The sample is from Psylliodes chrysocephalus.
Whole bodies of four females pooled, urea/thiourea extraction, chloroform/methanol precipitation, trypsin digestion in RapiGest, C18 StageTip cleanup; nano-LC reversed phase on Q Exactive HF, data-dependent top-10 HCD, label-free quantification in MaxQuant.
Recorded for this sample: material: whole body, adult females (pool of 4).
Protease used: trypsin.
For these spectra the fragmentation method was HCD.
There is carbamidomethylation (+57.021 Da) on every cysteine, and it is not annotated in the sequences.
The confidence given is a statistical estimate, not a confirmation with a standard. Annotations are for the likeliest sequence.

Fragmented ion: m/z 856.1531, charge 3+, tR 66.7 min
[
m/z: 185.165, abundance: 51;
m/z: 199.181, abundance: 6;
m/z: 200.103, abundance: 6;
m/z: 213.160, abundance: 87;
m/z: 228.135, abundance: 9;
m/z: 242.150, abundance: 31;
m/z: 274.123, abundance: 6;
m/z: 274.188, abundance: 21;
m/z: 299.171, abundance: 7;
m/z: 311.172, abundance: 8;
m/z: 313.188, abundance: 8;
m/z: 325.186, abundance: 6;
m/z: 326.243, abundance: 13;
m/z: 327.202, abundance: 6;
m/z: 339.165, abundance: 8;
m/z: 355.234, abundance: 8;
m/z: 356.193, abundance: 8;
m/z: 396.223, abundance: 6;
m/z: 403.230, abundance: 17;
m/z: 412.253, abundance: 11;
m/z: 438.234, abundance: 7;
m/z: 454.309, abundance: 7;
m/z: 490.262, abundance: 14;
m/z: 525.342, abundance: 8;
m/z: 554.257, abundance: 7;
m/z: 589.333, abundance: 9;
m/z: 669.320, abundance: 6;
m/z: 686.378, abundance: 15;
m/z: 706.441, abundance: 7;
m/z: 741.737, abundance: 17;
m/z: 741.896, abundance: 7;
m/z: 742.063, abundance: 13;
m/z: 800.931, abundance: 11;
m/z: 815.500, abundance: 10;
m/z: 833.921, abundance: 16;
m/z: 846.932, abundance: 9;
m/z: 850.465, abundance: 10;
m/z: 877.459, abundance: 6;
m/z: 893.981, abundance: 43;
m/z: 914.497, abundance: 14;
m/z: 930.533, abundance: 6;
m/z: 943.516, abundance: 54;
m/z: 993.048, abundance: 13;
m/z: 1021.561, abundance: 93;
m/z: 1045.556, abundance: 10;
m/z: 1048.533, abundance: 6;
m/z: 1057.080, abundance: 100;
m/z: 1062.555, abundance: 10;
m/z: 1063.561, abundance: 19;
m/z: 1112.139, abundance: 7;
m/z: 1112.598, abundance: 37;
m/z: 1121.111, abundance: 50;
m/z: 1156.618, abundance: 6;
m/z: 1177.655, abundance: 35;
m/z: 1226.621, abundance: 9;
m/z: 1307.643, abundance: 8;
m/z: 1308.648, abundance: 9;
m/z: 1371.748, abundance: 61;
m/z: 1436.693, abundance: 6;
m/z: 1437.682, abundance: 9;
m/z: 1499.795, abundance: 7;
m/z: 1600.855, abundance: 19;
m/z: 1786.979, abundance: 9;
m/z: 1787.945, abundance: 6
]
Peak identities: 403.23 y3, 490.26 y4, 589.33 y5, 815.50 y7, 930.53 y8, 1045.56 y9, 1371.75 y12, 686.38 y12^2, 1499.80 y13, 1600.86 y14, 800.93 y14^2, 850.47 y15^2, 893.98 y16^2, 943.52 y17^2, 993.05 y18^2, 1021.56 y19^2, 1057.08 y20^2, 1121.11 y21^2, 1177.66 y22^2, 213.16 b2, 326.24 b3, 525.34 b5, 1156.62 y10-NH3, 741.90 y13-NH3^2, 1112.60 y21-NH3^2, 185.17 a2, 200.10 internal-QA, 228.14 internal-AGV, 242.15 internal-IQ, 313.19 internal-IQA, 327.20 internal-PTK, 355.23 internal-LIQ, 356.19 internal-QAGV
Matches:
1. VLIQAGVVSVTQPTKDDLLVSLDR (99%)
Calculated monoisotopic mass: 2565.4378 Da; Mass error: -0.1 ppm; Share of listed intensity explained: 75%; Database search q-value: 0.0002; Source protein: Dipeptidyl peptidase 3 (PSYICH_LOCUS7963, A0A9P0CVY9); Position in protein: 564-587; Taxon: Psylliodes chrysocephalus; Observed mass: 2565.437 Da; Order not fixed by the main ion series: V1-L2, P13-K15, L22-R24